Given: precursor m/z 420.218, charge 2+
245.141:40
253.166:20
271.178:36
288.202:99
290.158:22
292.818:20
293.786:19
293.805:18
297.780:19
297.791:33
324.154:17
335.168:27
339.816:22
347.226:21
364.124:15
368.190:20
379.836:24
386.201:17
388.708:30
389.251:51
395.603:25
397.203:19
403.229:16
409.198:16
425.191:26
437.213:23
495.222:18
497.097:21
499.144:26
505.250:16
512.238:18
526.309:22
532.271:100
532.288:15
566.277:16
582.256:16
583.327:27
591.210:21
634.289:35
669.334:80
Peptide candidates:
1. GLHEDLR	highly likely
Modifications: none
Elemental formula: C35H58N12O12
Backbone bonds with an ion: 4 of 6
From protein: Vesicle transport through interaction with t-SNAREs homolog 1B (VTI1B, Q2KIU0)
Protein positions: 20-26
Species: Bos taurus
Observed mass: 838.421 Da
Ions assigned:
245.141:40 <unknown>
253.166:20 <unknown>
271.178:36 <y2-NH3>
288.202:99 <y2>
290.158:22 <b3-H2O>
292.818:20 <unknown>
293.786:19 <unknown>
293.805:18 <unknown>
297.780:19 <unknown>
297.791:33 <unknown>
324.154:17 <unknown>
335.168:27 <y5²⁺>
339.816:22 <unknown>
347.226:21 <unknown>
364.124:15 <unknown>
368.190:20 <unknown>
379.836:24 <unknown>
386.201:17 <y3-NH3>
388.708:30 <unknown>
389.251:51 <unknown>
395.603:25 <unknown>
397.203:19 <unknown>
403.229:16 <y3>
409.198:16 <unknown>
425.191:26 <unknown>
437.213:23 <b4>
495.222:18 <internal LHED>
497.097:21 <unknown>
499.144:26 <unknown>
505.250:16 <unknown>
512.238:18 <unknown>
526.309:22 <unknown>
532.271:100 <y4>
532.288:15 <unknown>
566.277:16 <unknown>
582.256:16 <unknown>
583.327:27 <unknown>
591.210:21 <unknown>
634.289:35 <unknown>
669.334:80 <y5>

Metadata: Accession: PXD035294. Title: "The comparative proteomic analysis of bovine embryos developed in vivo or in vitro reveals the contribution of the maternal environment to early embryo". The sample was obtained from Bos taurus. Proteolysis: trypsin. Measurements were performed with timsTOF as the instrument.